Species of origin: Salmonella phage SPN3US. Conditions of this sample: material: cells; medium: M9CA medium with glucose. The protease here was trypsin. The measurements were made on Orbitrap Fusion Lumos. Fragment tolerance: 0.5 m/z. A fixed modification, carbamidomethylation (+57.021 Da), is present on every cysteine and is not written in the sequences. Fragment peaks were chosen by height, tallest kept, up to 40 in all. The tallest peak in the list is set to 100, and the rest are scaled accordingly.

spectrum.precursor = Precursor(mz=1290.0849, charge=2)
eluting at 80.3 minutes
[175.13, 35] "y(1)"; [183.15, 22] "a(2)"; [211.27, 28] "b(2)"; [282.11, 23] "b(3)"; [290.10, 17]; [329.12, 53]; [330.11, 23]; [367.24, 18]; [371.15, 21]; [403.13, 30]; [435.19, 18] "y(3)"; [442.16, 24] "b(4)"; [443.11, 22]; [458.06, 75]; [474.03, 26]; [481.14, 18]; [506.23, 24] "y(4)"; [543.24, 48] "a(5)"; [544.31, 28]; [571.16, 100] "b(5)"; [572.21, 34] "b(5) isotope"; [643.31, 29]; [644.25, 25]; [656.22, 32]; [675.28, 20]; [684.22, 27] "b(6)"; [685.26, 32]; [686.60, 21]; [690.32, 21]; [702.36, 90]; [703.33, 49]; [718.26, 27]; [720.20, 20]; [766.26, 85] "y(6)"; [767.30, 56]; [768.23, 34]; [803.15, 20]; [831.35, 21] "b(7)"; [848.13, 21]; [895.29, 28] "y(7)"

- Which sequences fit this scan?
  - IPACELFETNAQM[Oxidation]YEPYAM[Oxidation]IR (confident)

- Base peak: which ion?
  At m/z 571.16 the ion is b(5), which denotes the first 5 residues (IPACE), charge 1+.